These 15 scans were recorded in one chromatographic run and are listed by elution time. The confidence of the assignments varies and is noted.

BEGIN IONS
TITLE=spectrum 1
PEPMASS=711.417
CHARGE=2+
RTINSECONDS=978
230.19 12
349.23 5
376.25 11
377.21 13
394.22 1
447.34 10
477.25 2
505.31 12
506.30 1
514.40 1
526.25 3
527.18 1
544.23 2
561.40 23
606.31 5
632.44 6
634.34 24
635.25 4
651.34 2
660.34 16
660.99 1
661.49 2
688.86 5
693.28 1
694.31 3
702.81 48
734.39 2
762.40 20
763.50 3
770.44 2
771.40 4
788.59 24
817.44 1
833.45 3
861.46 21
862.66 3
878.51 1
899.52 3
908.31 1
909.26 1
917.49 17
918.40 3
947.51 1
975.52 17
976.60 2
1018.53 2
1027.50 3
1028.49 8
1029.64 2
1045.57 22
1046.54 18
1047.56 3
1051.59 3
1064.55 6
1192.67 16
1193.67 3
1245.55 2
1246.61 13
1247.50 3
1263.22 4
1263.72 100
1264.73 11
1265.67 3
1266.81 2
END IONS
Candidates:
* [+229.1629]-FQEQVNAK[+229.1629]	0.99
Fragment assignments: 376.25 [y1], 447.34 [y2], 561.40 [y3], 660.34 [y4], 788.59 [y5], 917.49 [y6], 1045.57 [y7], 377.21 [b1], 505.31 [b2], 634.34 [b3], 762.40 [b4], 861.46 [b5], 975.52 [b6], 770.44 [y5-H2O], 771.40 [y5-NH3], 899.52 [y6-H2O], 1027.50 [y7-H2O], 1028.49 [b7-H2O], 349.23 [a1], 477.25 [a2], 606.31 [a3], 734.39 [a4], 833.45 [a5], 702.81 [parent-H2O²⁺], 506.30 [b2 M+1], 635.25 [b3 M+1], 763.50 [b4 M+1], 862.66 [b5 M+1], 918.40 [y6 M+1], 976.60 [b6 M+1]

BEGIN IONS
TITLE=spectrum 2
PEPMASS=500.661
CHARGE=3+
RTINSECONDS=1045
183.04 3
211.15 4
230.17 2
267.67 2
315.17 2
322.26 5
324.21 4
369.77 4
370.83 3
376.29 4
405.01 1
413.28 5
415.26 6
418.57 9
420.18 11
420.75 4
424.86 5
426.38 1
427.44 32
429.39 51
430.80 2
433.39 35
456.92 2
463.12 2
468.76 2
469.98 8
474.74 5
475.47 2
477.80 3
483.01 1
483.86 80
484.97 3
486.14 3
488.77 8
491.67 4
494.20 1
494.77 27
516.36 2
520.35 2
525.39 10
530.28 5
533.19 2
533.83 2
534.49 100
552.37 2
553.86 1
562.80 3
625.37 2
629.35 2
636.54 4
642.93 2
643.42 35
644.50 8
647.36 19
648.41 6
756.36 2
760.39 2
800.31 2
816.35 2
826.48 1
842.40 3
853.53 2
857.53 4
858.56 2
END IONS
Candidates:
* [+229.1629]-EK[+229.1629]HLTGK[+229.1629]	0.55
Fragment assignments: 376.29 [y1], 433.39 [y2], 647.36 [y4], 324.21 [y4²⁺], 853.53 [b3], 427.44 [b3²⁺], 483.86 [b4²⁺], 418.57 [b3-H2O²⁺], 525.39 [b5-H2O²⁺], 534.49 [y3 or b5²⁺], 494.77 [parent-H2O³⁺], 648.41 [y4 M+1]

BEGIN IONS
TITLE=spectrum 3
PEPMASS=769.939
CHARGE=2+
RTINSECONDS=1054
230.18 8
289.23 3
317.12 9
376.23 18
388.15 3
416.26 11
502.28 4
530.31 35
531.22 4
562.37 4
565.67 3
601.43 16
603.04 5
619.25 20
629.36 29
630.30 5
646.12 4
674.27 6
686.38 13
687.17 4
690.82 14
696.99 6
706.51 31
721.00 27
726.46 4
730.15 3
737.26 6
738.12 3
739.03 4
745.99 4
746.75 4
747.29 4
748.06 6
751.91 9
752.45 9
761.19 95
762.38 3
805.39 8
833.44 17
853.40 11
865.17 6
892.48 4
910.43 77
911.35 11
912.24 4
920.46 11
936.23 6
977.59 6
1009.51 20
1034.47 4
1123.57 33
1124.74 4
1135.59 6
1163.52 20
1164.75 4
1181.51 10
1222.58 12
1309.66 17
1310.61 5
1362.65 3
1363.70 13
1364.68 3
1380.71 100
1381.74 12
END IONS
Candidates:
* [+229.1629]-SVNVGFSGGEK[+229.1629]	0.99
Fragment assignments: 376.23 [y1], 619.25 [y4], 706.51 [y5], 853.40 [y6], 910.43 [y7], 1009.51 [y8], 1123.57 [y9], 1222.58 [y10], 317.12 [b1], 416.26 [b2], 530.31 [b3], 629.36 [b4], 686.38 [b5], 833.44 [b6], 920.46 [b7], 977.59 [b8], 1034.47 [b9], 1163.52 [b10], 289.23 [a1], 388.15 [a2], 502.28 [a3], 601.43 [a4], 805.39 [a6], 1135.59 [a10], 761.19 [parent-H2O²⁺], 531.22 [b3 M+1], 630.30 [b4 M+1], 911.35 [y7 M+1], 1124.74 [y9 M+1]

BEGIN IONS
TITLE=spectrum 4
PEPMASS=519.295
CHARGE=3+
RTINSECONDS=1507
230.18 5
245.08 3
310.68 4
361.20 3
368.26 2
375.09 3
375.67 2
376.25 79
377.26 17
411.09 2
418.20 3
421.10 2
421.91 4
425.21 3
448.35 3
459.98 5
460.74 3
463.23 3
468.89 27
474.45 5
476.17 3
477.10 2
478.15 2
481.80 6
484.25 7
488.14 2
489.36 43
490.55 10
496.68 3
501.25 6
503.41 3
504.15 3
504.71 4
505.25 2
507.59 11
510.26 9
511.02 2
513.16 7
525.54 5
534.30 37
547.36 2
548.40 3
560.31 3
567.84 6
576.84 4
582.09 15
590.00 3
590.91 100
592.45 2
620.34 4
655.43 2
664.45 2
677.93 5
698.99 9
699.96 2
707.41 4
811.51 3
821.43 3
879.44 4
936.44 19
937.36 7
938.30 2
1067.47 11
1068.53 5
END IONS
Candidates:
* [+229.1629]-QTTFNDMIK[+229.1629]	0.99
Fragment assignments: 376.25 [y1], 489.36 [y2], 620.34 [y3], 368.26 [y4²⁺], 425.21 [y5²⁺], 560.31 [b3], 707.41 [b4], 821.43 [b5], 936.44 [b6], 468.89 [b6²⁺], 1067.47 [b7], 534.30 [b7²⁺], 590.91 [b8²⁺], 582.09 [b8-H2O²⁺], 377.26 [y1 M+1], 490.55 [y2 M+1], 937.36 [b6 M+1], 1068.53 [b7 M+1]

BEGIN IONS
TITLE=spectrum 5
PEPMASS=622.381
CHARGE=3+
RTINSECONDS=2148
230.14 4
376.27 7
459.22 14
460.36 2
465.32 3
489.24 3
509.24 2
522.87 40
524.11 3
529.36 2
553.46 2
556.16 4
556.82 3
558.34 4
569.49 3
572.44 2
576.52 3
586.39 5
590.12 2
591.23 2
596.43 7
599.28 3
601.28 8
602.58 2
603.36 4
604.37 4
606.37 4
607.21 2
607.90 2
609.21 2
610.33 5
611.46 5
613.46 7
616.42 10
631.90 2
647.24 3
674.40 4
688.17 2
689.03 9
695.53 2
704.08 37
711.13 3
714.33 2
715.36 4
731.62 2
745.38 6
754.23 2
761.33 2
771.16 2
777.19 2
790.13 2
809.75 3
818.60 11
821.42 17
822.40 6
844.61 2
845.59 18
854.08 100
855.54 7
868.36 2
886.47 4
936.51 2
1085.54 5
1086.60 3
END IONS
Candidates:
* [+229.1629]-GGDIK[+229.1629]DFANLK[+229.1629]	0.99
Fragment assignments: 376.27 [y1], 489.24 [y2], 603.36 [y3], 674.40 [y4], 821.42 [y5], 936.51 [y6], 704.08 [y8²⁺], 459.22 [b3], 465.32 [b5²⁺], 522.87 [b6²⁺], 596.43 [b7²⁺], 631.90 [b8²⁺], 689.03 [b9²⁺], 745.38 [b10²⁺], 586.39 [y3-NH3], 616.42 [parent-H2O³⁺], 460.36 [b3 M+1], 822.40 [y5 M+1]

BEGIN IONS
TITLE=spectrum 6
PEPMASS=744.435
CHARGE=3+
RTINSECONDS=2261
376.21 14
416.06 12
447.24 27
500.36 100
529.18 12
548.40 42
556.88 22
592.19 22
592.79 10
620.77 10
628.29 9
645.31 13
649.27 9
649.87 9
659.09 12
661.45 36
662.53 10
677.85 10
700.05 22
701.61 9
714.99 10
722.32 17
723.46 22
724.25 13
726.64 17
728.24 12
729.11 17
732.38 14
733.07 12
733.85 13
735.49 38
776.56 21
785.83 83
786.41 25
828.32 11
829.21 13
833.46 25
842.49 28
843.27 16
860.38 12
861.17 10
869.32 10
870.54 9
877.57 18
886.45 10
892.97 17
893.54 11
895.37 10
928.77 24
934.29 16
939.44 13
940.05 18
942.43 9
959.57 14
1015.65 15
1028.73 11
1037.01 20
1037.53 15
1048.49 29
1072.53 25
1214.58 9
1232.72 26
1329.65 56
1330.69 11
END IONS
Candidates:
* [+229.1629]-RGQTVLDLAGGTGDLTAK[+229.1629]	0.99
Fragment assignments: 376.21 [y1], 447.24 [y2], 548.40 [y3], 661.45 [y4], 776.56 [y5], 833.46 [y6], 1048.49 [y9], 1232.72 [y11], 500.36 [b7²⁺], 556.88 [b8²⁺], 649.87 [b11²⁺], 700.05 [b12²⁺], 785.83 [b14²⁺], 842.49 [b15²⁺], 892.97 [b16²⁺], 928.77 [b17²⁺], 662.53 [y4 M+1]

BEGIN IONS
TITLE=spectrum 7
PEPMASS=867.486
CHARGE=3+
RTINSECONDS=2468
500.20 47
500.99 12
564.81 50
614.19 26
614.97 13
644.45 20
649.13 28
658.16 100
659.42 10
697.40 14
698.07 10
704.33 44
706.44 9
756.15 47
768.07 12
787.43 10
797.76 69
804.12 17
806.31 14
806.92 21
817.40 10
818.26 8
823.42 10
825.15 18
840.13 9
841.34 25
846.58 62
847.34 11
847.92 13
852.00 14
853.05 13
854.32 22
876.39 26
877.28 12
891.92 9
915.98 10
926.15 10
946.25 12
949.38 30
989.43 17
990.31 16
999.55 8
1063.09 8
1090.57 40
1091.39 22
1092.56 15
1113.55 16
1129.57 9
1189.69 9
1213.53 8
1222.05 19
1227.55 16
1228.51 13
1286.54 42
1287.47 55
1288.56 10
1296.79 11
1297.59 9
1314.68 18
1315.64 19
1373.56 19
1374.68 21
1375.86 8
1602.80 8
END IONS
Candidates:
* [+229.1629]-K[+229.1629]VTPDEVSPVTLGDNLTSNR	0.99
Fragment assignments: 704.33 [y6], 876.39 [y8], 989.43 [y9], 1090.57 [y10], 1189.69 [y11], 1286.54 [y12], 1373.56 [y13], 787.43 [b3], 999.55 [b5], 500.20 [b5²⁺], 564.81 [b6²⁺], 1227.55 [b7], 1314.68 [b8], 658.16 [b8²⁺], 706.44 [b9²⁺], 756.15 [b10²⁺], 806.92 [b11²⁺], 891.92 [b13²⁺], 1063.09 [b16²⁺], 1113.55 [b17²⁺], 1213.53 [b19²⁺], 1296.79 [b8-H2O], 877.28 [y8 M+1], 1091.39 [y10 M+1], 1228.51 [b7 M+1], 1374.68 [y13 M+1]

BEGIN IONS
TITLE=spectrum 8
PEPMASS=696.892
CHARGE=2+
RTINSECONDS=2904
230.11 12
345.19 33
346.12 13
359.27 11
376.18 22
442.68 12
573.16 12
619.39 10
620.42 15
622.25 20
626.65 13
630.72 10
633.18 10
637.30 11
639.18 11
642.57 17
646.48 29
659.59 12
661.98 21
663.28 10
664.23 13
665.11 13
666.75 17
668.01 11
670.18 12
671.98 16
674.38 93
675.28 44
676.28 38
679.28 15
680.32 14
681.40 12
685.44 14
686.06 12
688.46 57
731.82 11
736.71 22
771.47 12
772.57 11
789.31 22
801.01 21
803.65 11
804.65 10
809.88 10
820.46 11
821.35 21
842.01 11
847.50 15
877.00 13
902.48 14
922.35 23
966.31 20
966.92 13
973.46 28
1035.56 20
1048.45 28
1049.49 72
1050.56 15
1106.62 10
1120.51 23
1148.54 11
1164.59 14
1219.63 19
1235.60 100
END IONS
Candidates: unknown

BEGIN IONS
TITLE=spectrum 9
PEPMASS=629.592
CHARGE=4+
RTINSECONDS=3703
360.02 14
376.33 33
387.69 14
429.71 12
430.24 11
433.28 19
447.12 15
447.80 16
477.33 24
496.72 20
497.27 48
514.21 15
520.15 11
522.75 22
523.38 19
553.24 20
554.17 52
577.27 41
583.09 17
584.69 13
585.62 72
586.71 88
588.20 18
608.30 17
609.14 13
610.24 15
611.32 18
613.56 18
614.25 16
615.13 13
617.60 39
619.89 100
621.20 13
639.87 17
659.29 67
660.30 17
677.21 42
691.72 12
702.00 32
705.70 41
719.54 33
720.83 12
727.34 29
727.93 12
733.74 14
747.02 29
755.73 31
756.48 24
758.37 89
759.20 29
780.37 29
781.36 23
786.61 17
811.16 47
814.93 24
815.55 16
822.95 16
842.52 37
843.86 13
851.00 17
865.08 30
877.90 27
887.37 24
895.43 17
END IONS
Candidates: unknown

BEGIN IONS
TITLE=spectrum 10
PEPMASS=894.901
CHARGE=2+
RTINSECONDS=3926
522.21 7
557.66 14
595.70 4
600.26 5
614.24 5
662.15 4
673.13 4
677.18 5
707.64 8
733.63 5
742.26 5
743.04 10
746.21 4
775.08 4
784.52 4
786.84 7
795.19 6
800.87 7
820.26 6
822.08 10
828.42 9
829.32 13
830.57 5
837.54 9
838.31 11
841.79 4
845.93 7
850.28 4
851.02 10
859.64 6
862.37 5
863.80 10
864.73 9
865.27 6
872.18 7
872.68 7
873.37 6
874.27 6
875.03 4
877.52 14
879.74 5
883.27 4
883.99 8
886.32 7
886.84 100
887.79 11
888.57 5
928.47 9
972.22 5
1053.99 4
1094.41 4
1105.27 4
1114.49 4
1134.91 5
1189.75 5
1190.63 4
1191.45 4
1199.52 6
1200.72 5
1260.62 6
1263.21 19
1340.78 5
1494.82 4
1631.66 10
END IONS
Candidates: no reliable match

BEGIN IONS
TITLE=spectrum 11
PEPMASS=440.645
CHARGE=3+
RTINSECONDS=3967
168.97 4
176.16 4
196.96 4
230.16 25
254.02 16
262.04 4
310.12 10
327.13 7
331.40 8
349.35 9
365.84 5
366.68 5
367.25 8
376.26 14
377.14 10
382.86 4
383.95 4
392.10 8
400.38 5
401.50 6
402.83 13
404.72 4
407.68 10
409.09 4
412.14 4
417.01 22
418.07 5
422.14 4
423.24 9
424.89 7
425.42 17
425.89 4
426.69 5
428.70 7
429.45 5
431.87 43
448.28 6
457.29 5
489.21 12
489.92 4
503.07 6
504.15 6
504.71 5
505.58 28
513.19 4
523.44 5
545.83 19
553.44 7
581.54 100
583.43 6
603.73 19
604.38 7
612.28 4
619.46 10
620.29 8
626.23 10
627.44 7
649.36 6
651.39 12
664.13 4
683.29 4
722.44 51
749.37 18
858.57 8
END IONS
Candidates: no confident match

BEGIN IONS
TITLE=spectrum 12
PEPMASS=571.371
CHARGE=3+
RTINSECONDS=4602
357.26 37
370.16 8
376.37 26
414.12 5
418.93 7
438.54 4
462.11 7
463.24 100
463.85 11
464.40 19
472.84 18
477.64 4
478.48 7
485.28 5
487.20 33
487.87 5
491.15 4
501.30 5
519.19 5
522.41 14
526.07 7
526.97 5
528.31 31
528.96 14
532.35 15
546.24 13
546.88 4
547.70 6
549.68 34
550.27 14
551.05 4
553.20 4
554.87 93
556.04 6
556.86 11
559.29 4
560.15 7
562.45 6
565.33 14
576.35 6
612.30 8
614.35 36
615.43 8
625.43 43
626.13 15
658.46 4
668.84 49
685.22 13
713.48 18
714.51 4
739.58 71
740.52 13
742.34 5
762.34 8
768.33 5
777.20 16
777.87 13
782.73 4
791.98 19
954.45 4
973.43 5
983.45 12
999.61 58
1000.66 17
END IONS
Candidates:
* [+229.1629]-IIVLAPYHISK[+229.1629]	0.99
Fragment assignments: 376.37 [y1], 463.24 [y2], 576.35 [y3], 713.48 [y4], 357.26 [y4²⁺], 487.20 [y6²⁺], 739.58 [b5], 999.61 [b7], 625.43 [b9²⁺], 668.84 [b10²⁺], 714.51 [y4 M+1], 740.52 [b5 M+1], 1000.66 [b7 M+1]

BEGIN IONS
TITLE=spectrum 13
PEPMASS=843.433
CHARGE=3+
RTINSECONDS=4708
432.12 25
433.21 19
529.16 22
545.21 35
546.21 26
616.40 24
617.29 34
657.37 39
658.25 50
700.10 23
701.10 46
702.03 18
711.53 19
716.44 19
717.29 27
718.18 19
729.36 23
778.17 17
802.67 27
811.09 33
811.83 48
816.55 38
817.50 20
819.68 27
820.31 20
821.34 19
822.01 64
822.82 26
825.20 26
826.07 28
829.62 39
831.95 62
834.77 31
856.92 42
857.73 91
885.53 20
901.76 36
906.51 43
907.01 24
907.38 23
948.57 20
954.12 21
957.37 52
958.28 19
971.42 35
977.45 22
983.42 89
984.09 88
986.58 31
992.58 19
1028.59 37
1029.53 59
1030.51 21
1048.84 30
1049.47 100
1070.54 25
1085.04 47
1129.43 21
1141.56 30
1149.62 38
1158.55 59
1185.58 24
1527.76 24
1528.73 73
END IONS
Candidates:
* [+229.1629]-QEQQEQEAAELQAVTAIAEGR	0.90
Fragment assignments: 432.12 [y4], 545.21 [y5], 616.40 [y6], 717.29 [y7], 816.55 [y8], 1528.73 [y15], 1129.43 [b7], 701.10 [b10²⁺], 856.92 [b13²⁺], 906.51 [b14²⁺], 992.58 [b16²⁺], 1049.47 [b17²⁺], 1085.04 [b18²⁺], 957.37 [y18²⁺ or b15²⁺], 983.42 [b16-H2O²⁺ or b6-NH3], 817.50 [y8 M+1]

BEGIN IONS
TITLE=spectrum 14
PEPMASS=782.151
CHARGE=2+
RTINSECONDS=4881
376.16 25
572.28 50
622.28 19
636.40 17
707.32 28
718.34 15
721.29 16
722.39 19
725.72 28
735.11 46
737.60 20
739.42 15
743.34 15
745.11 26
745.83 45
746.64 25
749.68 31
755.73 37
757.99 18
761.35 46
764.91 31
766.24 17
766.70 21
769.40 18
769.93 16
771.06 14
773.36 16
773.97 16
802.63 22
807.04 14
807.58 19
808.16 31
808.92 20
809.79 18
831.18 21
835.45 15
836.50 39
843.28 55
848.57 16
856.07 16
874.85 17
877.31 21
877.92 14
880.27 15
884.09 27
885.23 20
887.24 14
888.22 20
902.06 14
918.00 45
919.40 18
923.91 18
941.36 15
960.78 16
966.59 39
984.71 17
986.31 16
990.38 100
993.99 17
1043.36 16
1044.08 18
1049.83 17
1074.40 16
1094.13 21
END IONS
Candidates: unassigned

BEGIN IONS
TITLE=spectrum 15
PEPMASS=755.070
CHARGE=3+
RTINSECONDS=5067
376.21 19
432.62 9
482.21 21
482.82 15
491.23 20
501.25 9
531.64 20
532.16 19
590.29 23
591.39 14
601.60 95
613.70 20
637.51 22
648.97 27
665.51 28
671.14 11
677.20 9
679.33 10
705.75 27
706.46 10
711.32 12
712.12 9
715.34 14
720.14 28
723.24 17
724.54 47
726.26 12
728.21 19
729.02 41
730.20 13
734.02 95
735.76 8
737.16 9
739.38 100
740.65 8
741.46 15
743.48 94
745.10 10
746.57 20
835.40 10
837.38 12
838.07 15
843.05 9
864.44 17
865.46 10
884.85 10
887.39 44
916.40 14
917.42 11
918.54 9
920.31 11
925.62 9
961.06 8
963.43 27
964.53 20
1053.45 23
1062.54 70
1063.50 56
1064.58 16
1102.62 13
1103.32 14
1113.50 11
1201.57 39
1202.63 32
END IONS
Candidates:
* [+229.1629]-DGAYDLVVPSTYYVDK[+229.1629]	0.90
Fragment assignments: 376.21 [y1], 491.23 [y2], 590.29 [y3], 916.40 [y5], 1201.57 [y8], 601.60 [y8²⁺], 864.44 [b6], 963.43 [b7], 1062.54 [b8], 531.64 [b8²⁺], 837.38 [b13²⁺], 887.39 [b14²⁺], 865.46 [b6 M+1], 964.53 [b7 M+1], 1063.50 [b8 M+1], 1202.63 [y8 M+1]

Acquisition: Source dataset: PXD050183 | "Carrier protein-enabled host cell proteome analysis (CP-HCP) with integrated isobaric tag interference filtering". Biological source: Escherichia coli. Recorded for this sample: strain: DH5-alpha; material: cell lysate digest; medium: LB broth. The proteins underwent trypsin digestion. For these measurements the instrument was Orbitrap Fusion and fragmentation was done by CID. Fragment tolerance: 0.5 m/z.